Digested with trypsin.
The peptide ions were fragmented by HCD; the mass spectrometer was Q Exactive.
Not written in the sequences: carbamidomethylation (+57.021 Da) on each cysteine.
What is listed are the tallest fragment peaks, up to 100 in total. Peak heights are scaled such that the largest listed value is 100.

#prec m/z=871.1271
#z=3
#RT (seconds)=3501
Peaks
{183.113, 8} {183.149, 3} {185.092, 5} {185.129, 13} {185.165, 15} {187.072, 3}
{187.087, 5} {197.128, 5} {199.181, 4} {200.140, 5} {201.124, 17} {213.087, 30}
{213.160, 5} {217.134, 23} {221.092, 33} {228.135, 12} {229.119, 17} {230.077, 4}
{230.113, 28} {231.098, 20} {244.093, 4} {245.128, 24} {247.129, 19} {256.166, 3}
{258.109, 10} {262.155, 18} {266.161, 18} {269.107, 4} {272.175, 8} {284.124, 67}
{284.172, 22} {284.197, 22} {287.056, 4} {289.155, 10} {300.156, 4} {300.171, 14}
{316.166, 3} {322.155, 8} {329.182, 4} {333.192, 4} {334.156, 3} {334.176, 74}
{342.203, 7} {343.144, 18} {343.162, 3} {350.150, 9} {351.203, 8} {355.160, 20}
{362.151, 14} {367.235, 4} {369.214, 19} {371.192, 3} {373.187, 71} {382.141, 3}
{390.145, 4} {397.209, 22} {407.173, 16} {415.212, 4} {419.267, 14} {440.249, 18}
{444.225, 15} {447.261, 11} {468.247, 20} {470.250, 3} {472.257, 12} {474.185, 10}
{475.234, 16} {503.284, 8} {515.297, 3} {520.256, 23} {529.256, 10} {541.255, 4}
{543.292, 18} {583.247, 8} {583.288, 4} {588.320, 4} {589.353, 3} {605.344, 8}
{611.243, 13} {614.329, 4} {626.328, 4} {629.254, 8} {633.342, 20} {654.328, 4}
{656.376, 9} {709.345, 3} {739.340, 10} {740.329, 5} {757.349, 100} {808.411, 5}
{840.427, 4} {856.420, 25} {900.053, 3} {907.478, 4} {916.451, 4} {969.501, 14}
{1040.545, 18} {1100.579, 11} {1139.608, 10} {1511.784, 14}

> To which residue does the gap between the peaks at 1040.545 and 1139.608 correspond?
A difference of 99.063 is observed; it matches valine (V), residue mass 99.068.

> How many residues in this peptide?
The peptide has 23 residues.

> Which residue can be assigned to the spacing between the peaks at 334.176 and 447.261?
The observed gap, 113.085, agrees with the residue mass of leucine or isoleucine (L/I), 113.084.

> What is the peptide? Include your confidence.
YGIIWPDAIAPFQVAIVPMNMHK (99%)

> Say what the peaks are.
221.092 b(2), 256.166 internal AIA, 266.161 y(2)-H2O, 284.124 internal PDA, 284.172 y(2), 284.197 internal GII, 300.156 internal DAI, 316.166 b(3)-H2O, 334.176 b(3), 343.144 internal PMN, 371.192 internal DAIA, 373.187 internal PFQ, 397.209 internal PDAI, 415.212 y(3), 419.267 a(4), 444.225 internal APFQ, 447.261 b(4), 468.247 internal PDAIA, 472.257 internal PFQV, 474.185 internal PMNM, 529.256 y(4), 543.292 internal PFQVA, 605.344 a(5), 611.243 internal PMNMH, 633.342 b(5), 656.376 internal PFQVAI, 740.329 y(6)-NH3, 757.349 y(6), 856.420 y(7), 916.451 b(8), 969.501 y(8), 1040.545 y(9), 1100.579 b(10), 1139.608 y(10), 1511.784 y(13)